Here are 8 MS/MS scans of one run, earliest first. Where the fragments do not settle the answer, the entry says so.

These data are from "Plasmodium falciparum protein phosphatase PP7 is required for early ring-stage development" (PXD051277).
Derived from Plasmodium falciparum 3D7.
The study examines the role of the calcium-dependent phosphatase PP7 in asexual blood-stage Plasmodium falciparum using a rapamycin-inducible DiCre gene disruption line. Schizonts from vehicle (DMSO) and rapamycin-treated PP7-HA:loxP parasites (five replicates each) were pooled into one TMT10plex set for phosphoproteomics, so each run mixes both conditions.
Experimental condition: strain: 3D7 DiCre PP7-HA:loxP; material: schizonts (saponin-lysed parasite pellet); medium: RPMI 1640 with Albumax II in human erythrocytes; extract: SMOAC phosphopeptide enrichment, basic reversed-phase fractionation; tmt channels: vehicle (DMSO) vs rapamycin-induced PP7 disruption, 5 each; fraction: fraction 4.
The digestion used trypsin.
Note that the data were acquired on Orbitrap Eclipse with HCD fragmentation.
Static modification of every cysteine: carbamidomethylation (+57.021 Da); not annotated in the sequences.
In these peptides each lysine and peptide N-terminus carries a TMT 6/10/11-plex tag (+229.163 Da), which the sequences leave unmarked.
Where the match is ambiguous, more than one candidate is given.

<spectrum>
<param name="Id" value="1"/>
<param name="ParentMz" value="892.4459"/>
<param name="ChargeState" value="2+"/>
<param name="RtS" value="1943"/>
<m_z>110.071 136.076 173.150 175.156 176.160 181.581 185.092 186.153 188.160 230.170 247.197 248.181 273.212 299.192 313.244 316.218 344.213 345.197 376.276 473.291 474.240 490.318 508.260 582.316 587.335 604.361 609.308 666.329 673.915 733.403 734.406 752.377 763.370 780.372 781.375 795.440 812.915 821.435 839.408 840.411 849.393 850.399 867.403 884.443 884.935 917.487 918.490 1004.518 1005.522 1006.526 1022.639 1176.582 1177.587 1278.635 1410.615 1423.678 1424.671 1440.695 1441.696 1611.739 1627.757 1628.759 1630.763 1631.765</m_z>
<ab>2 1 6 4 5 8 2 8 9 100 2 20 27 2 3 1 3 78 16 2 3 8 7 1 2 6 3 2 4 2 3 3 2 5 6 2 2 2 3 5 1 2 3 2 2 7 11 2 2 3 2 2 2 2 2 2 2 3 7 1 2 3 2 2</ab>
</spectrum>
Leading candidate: N(+0.98)YTGNSPSENNK
Posterior probability: 98%
Modified residues: deamidation on N1
Elemental formula: C69[13C]8H120N18[15N]2O28
Protein's organism: Plasmodium falciparum
Measured neutral mass: 1782.877 Da
Labelled peaks:
136.08: imm Y
230.17: cleaved tag
345.20: b1+
376.28: y1+
473.29: y2-NH3+
490.32: y2+
508.26: b2+
587.34: y3-NH3+
604.36: y3+
609.31: b3+
666.33: b4+
733.40: y4+
752.38: a5+
780.37: b5+
839.41: a6+
849.39: b6-H2O+
850.40: b6-H2O+ isotope
867.40: b6+
917.49: y6+
1004.52: y7+
1005.52: y7+ isotope
1006.53: y7+ 2nd isotope

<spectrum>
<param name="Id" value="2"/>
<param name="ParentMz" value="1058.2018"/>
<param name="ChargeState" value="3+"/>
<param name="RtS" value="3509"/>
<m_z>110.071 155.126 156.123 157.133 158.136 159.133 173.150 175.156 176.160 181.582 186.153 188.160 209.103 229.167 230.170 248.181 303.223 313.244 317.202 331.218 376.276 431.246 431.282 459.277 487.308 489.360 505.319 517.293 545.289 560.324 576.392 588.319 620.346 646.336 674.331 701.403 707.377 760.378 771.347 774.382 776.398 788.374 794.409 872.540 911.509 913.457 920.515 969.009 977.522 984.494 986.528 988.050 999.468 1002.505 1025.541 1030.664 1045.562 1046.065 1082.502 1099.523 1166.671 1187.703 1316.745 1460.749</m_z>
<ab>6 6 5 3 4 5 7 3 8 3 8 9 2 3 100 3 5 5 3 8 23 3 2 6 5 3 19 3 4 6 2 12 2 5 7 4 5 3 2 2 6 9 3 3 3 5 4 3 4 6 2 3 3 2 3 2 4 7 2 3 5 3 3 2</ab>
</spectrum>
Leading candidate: TQELKEEGKEDDAHS(+79.97)SDEK picked at isotope +1
Posterior probability: 95%
Modified residues: phosphorylation on S15
Elemental formula: C119[13C]16H220N29[15N]4O51P
Protein's organism: Plasmodium falciparum
Measured neutral mass: 3171.584 Da (M+1 peak)
Labelled peaks:
110.07: imm H
230.17: cleaved tag
303.22: a1+
331.22: b1+
376.28: y1+
431.28: a2+
459.28: b2+
487.31: y2-H2O+
505.32: y2+
560.32: a3+
588.32: b3+
620.35: y3+
701.40: b4+
707.38: y4+
776.40: y5-H3PO4+
913.46: y6-H3PO4+
984.49: y7-H3PO4+
988.05: b11++
1045.56: b12++
1046.07: b12++ isotope
1099.52: y8-H3PO4+
1187.70: b6+
1316.75: b7+

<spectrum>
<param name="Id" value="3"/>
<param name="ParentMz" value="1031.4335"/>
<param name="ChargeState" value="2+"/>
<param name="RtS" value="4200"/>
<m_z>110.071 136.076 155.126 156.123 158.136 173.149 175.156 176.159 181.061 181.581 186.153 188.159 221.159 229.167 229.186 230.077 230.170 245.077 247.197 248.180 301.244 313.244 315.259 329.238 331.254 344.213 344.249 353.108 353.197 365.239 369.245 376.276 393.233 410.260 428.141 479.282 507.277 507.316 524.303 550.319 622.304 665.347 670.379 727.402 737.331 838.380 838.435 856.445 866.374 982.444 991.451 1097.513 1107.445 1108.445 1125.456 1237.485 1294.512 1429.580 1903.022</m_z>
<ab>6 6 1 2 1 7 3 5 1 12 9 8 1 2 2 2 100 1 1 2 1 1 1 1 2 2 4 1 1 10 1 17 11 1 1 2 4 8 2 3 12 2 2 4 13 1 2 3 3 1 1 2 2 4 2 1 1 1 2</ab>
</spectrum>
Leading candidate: YNDDEGS(+79.97)DEGYMK picked at isotope +1
Posterior probability: 99%
Modified residues: phosphorylation on S7
Elemental formula: C78[13C]8H128N17[15N]2O35PS
Protein's organism: Plasmodium falciparum
Measured neutral mass: 2060.852 Da (M+1 peak)
Labelled peaks:
136.08: imm Y
230.17: cleaved tag
365.24: a1+
376.28: y1+
393.23: b1+
479.28: a2+
507.28: b2+
507.32: y2+
622.30: b3+
670.38: y3+
727.40: y4+
737.33: b4+
838.38: a5+
838.44: y5-H2O+
856.45: y5+
866.37: b5+
1097.51: y8-H3PO4+
1107.45: b8-H3PO4+
1108.45: b8-H3PO4+ isotope

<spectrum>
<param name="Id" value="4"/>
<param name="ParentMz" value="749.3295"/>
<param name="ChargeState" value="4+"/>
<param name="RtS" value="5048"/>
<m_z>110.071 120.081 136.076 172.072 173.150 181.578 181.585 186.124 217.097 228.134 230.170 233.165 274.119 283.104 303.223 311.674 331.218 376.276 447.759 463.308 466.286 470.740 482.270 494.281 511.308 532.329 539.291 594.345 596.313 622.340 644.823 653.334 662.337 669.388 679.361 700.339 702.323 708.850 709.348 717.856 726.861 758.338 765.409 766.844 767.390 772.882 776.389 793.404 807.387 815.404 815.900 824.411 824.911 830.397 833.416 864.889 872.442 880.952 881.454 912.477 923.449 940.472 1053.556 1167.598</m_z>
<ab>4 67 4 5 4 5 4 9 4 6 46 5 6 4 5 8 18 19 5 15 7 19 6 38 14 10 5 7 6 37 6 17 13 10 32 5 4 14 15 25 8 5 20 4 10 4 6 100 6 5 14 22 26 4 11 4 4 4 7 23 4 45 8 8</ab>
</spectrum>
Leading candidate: TYQGNFLNVENNNS(+79.97)S(+79.97)RHS(+79.97)SK
Posterior probability: 90%
Modified residues: phosphorylation on S14, phosphorylation on S15 and phosphorylation on S18
Elemental formula: C111[13C]8H189N34[15N]2O48P3
Protein's organism: Plasmodium falciparum
Measured neutral mass: 2993.289 Da
Labelled peaks:
110.07: imm H
120.08: imm F
136.08: imm Y
172.07: internal-GN
228.13: internal-LN
230.17: cleaved tag
303.22: a1+
331.22: b1+
376.28: y1+
463.31: y2+
466.29: a2+
494.28: b2+
532.33: y3-H3PO4+
594.35: a3+
622.34: b3+
662.34: b4-NH3+
669.39: y4-H3PO4+
679.36: b4+
765.41: a5+
793.40: b5+
912.48: a6+
940.47: b6+
1053.56: b7+
1167.60: b8+

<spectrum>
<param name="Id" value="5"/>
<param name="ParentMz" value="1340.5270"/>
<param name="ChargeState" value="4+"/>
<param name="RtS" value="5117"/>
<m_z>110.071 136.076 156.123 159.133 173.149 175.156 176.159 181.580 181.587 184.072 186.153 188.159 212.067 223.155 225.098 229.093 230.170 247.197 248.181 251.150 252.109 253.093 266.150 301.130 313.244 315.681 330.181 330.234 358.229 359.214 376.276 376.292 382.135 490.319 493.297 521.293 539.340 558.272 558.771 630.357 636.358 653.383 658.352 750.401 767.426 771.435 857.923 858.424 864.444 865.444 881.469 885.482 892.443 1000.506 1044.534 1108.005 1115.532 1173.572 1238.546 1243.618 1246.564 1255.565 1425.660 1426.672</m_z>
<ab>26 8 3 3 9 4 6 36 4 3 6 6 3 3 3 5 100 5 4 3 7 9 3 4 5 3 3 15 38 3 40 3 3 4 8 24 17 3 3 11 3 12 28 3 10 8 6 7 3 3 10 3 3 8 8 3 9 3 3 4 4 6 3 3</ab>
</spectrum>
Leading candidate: QYHINDDTLRNDS(+79.97)NNSNYDHNNTCES(+79.97)INS(+79.97)S(+79.97)NEYNNNYK
Posterior probability: 10%
Not ruled out: QYHINDDTLRNDS(+79.97)NNSNYDHNNT(+79.97)CES(+79.97)INS(+79.97)SNEYNNNYK (prob. 10%); QYHINDDTLRNDSNNS(+79.97)NYDHNNTCES(+79.97)INS(+79.97)S(+79.97)NEYNNNYK (prob. 10%); QYHINDDTLRNDS(+79.97)NNSNYDHNNT(+79.97)CES(+79.97)INSS(+79.97)NEYNNNYK (prob. 10%)
The fragments leave the site open.
Measured neutral mass: 5358.079 Da
Labelled peaks (first sequence):
110.07: imm H
136.08: imm Y
223.16: internal-HI-CO
225.10: internal-DH-CO
229.09: internal-NN
230.17: cleaved tag
251.15: internal-HI
252.11: internal-HN
253.09: internal-DH
301.13: internal-YH
330.23: a1+
358.23: b1+
376.28: y1+
493.30: a2+
521.29: b2+
539.34: y2+
558.27: b7++
558.77: b7++ isotope
630.36: a3+
636.36: y3-NH3+
653.38: y3+
658.35: b3+
750.40: y4-NH3+
767.43: y4+
771.44: b4+
857.92: b12++
858.42: b12++ isotope
864.44: y5-NH3+
881.47: y5+
885.48: b5+
1000.51: b6+
1044.53: y6+
1115.53: b7+
1173.57: y7+

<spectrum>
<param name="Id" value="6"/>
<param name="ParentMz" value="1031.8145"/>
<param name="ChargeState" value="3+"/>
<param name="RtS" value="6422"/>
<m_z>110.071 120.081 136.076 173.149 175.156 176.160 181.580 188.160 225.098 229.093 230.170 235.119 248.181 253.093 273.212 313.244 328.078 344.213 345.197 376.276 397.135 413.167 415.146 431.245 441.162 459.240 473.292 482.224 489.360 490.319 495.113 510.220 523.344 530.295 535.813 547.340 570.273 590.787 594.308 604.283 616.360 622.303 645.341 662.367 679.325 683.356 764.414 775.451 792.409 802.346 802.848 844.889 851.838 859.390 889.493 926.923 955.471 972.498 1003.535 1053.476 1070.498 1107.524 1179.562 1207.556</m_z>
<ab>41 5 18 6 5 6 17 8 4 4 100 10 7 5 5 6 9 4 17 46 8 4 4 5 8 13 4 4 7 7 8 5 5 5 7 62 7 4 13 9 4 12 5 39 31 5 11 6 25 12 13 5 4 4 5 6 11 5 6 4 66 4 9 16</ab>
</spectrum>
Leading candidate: DNYGLYDHPS(+79.97)DDLYLNNIN(+0.98)GNK
Posterior probability: 90%
Modified residues: phosphorylation on S10 and deamidation on N19
Elemental formula: C127[13C]8H200N31[15N]2O48P
Protein's organism: Plasmodium falciparum
Measured neutral mass: 3092.422 Da
Labelled peaks:
110.07: imm H
136.08: imm Y
225.10: internal-DH-CO
229.09: internal-NN
230.17: cleaved tag
235.12: internal-HP
253.09: internal-DH
345.20: b1+
376.28: y1+
431.25: a2+
459.24: b2+
473.29: y2-NH3+
490.32: y2+
495.11: internal-PS(+79.97)DD
547.34: y3+
594.31: a3+
604.28: b8++
622.30: b3+
645.34: y4-NH3+
662.37: y4+
679.33: b4+
764.41: a5+
775.45: y5+
792.41: b5+
802.35: b12-H3PO4++
802.85: b12-H3PO4++ isotope
889.49: y6+
955.47: b6+
1003.54: y7+
1053.48: b7-NH3+
1070.50: b7+
1179.56: a8+
1207.56: b8+

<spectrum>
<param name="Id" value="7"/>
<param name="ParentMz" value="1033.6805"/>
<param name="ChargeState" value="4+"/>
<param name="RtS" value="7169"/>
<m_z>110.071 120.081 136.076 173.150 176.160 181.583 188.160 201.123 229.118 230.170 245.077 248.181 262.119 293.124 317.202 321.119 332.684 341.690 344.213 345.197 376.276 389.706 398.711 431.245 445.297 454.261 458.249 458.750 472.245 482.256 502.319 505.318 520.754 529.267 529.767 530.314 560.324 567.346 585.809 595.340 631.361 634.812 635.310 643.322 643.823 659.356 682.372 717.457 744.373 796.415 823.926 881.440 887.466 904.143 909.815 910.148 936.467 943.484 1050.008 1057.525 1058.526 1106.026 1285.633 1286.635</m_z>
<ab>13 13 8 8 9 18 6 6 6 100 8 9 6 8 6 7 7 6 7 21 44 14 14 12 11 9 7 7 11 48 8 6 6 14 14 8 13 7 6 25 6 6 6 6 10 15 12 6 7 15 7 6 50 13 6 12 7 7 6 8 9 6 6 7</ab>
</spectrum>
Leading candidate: DHISNFNLDEVES(+79.97)S(+79.97)AQDETNEAKS(+79.97)DDS(+79.97)K
Posterior probability: 30%
Not ruled out: DHISNFNLDEVES(+79.97)S(+79.97)AQDET(+79.97)NEAKSDDS(+79.97)K (prob. 20%); DHISNFNLDEVES(+79.97)SAQDET(+79.97)NEAKS(+79.97)DDS(+79.97)K (prob. 20%); DHISNFNLDEVESS(+79.97)AQDET(+79.97)NEAKS(+79.97)DDS(+79.97)K (prob. 20%)
The fragments leave the site open.
Protein's organism: Plasmodium falciparum
Measured neutral mass: 4130.693 Da
Labelled peaks (first sequence):
110.07: imm H
120.08: imm F
201.12: internal-IS
229.12: internal-LD
230.17: cleaved tag
245.08: internal-DE
262.12: internal-NF
317.20: a1+
332.68: b4-H2O++
341.69: b4++
345.20: b1+
376.28: y1+
389.71: b5-H2O++
398.71: b5++
445.30: y2-H3PO4+
454.26: a2+
472.25: b6++
482.26: b2+
520.75: b7-NH3++
529.27: b7++
529.77: b7++ isotope
560.32: y3-H3PO4+
567.35: a3+
585.81: b8++
595.34: b3+
634.81: b9-NH3++
635.31: b9-NH3++ isotope
643.32: b9++
682.37: b4+
796.42: b5+
943.48: b6+
1057.53: b7+
1058.53: b7+ isotope
1285.63: b9+
1286.64: b9+ isotope

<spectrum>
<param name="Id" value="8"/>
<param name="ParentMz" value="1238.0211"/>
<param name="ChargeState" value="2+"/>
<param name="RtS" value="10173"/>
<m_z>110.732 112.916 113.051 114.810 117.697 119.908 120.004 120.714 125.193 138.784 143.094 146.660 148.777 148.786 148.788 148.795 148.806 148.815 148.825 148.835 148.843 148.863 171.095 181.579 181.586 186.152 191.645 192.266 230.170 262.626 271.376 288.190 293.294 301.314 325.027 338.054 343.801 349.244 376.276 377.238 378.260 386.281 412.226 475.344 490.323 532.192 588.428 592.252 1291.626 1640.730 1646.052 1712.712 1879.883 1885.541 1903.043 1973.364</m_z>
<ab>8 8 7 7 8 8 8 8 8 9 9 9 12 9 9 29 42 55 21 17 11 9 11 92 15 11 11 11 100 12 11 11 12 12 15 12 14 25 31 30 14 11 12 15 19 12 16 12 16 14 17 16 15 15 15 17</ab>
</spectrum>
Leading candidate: FLCS(+79.97)S(+79.97)NDT(+79.97)YNTDIVK
Posterior probability: 20%
Not ruled out: FLCS(+79.97)SNDT(+79.97)YNT(+79.97)DIVK (prob. 10%); FLCS(+79.97)SNDT(+79.97)Y(+79.97)NTDIVK (prob. 5%); FLCS(+79.97)S(+79.97)NDTYNT(+79.97)DIVK (prob. 5%)
The fragments leave the site open.
Measured neutral mass: 2474.028 Da
Labelled peaks (first sequence):
230.17: cleaved tag
349.24: a1+
376.28: y1+
377.24: b1+
475.34: y2+
490.32: b2+
588.43: y3+